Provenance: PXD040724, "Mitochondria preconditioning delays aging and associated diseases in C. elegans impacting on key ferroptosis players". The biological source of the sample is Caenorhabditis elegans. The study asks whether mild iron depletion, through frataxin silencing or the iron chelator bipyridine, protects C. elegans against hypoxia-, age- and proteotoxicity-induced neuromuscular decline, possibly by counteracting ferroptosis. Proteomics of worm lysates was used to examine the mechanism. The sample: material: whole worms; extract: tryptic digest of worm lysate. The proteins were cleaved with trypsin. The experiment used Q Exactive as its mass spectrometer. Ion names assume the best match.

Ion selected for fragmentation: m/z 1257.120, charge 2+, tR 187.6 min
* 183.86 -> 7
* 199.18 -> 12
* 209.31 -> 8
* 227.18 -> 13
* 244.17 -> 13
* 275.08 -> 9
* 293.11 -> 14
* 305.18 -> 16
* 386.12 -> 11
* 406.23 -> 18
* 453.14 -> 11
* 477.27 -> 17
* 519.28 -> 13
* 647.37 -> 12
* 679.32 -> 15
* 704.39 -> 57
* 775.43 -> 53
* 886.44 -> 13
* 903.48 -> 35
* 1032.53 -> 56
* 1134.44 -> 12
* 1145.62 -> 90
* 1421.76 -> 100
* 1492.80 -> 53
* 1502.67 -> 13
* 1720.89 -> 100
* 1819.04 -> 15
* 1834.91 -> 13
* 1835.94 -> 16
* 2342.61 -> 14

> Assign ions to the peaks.
y3 +TGK	305.18
y4 +T	406.23
y5 +A	477.27
y7 +GL	647.37
y8 +G	704.39
y9 +A	775.43
y10 +Q	903.48
y11 +E	1032.53
y12 +I	1145.62
y14 +YI	1421.76
y15 +A	1492.80
y17 +PM	1720.89
y18 +N	1834.91
b2 +LL	227.18
b4 +YE	519.28
b5 +C[Carbamidomethyl]	679.32
a2	199.18
int. C[Carbamidomethyl]N	275.08
int. YE	293.11
int. YEC[Carbamidomethyl]	453.14

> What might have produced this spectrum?
LLYEC[Carbamidomethyl]NPMAYIIEQAGGLATTGK (prob. 99%)

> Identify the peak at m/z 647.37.
You are looking at y7 at m/z 647.37, which corresponds to the last 7 residues (GLATTGK), charge 1+.

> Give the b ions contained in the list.
b2, b4 and b5.

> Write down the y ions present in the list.
y3, y4, y5, y7, y8, y9, y10, y11, y12, y14, y15, y17 and y18.

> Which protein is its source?
Fructose-1,6-bisphosphatase isozyme 2 (fbp-1, G5EBJ7), residues 282 to 304.